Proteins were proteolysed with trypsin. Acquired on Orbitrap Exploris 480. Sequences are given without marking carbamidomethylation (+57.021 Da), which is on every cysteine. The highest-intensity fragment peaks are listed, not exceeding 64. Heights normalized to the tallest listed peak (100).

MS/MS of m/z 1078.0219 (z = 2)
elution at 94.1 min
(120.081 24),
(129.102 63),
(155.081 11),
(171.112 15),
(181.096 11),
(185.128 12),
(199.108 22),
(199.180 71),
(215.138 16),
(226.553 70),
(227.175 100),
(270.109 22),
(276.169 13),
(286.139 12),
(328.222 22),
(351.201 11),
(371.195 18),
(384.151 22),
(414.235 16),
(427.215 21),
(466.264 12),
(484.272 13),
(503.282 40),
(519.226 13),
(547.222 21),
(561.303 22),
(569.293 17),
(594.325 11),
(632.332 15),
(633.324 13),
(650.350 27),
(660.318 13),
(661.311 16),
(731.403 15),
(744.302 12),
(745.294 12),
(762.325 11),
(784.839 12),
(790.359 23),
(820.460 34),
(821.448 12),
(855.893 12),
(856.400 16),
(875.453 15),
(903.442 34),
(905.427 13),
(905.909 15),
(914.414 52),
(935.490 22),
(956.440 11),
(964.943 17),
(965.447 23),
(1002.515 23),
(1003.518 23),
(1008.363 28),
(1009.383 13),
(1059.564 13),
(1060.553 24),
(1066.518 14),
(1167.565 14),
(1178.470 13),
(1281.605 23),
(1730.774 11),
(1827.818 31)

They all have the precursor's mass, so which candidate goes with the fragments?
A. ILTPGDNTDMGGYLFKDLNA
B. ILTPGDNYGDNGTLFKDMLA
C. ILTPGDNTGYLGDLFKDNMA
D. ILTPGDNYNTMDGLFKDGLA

Option: D; peptide: ILTPGDNYNTMDGLFKDGLA.

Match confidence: very strong
Identified fragments: 503.28 [y5], 650.35 [y6], 820.46 [y8], 935.49 [y9], 1066.52 [y10], 1167.57 [y11], 1281.61 [y12], 1730.77 [y16], 1827.82 [y17], 914.41 [y17^2], 964.94 [y18^2], 227.18 [b2], 328.22 [b3], 185.13 [y2-H2O], 632.33 [y6-H2O], 633.32 [y6-NH3], 905.43 [y17-H2O^2], 905.91 [y17-NH3^2], 956.44 [y18-NH3^2], 199.18 [a2], 155.08 [PG internal], 171.11 [GL internal], 181.10 [TP-H2O internal], 199.11 [TP internal], 215.14 [LT internal], 270.11 [PGD internal], 276.17 [FK internal], 286.14 [DGL internal], 384.15 [PGDN internal], 414.24 [KDGL internal], 120.08 [immonium F], 965.45 [y18^2+i]